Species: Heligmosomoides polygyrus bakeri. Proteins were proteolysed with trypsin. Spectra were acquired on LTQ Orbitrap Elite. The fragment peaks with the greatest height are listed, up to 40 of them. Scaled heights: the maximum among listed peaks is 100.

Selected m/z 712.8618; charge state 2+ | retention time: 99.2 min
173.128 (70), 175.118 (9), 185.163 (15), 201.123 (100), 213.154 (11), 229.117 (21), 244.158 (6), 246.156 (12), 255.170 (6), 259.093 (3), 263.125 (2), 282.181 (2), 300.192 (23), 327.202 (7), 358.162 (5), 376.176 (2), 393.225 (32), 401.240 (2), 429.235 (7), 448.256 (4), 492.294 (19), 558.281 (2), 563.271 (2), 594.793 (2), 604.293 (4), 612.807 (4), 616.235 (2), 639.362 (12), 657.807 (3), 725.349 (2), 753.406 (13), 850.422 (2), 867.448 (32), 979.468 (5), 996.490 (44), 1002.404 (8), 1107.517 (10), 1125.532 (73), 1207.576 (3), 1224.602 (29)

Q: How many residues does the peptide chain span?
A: A total of 12 residues.

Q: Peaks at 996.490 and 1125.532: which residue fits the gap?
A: That is a gap of 129.042, so it matches glutamate (E) (residue mass 129.043).

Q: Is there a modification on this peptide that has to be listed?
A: Nope.

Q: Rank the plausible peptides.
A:
#1 SLVEENNFVFAR, probability 99%

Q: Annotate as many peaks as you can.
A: y(1) = 175.12 | y(2) = 246.16 | y(3) = 393.23 | y(4) = 492.29 | y(5) = 639.36 | y(6) = 753.41 | y(7) = 867.45 | y(8) = 996.49 | y(9) = 1125.53 | y(9)²⁺ = 563.27 | y(10) = 1224.60 | y(10)²⁺ = 612.81 | b(2) = 201.12 | b(3) = 300.19 | b(4) = 429.24 | b(5) = 558.28 | y(7)-NH3 = 850.42 | y(8)-NH3 = 979.47 | y(9)-H2O = 1107.52 | y(10)-NH3 = 1207.58 | y(10)-NH3²⁺ = 604.29 | b(3)-H2O = 282.18 | a(2) = 173.13 | a(4) = 401.24 | int VE = 229.12 | int EE = 259.09 | int VEE = 358.16

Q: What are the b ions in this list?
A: b2, b3, b4 and b5.